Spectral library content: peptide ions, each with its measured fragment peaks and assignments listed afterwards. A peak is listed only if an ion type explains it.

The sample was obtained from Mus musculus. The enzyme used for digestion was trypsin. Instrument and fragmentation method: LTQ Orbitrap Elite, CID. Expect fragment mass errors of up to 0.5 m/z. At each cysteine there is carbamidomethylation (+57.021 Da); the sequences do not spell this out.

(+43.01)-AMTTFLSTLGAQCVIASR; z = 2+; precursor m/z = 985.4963
595.41 | 185 [b5]
688.74 | 190 [y13(2+)]
708.42 | 574 [b6]
833.64 | 498 [y7]
896.53 | 392 [b8]
928.77 | 249 [y17(2+)]
961.58 | 1000 [y9]
962.40 | 263 [y9 M+1]
991.56 | 168 [b9-H2O]
1074.77 | 184 [y10]
1524.85 | 245 [b14]
1709.03 | 410 [b16]
1796.11 | 201 [b17]
Posterior probability: 0.90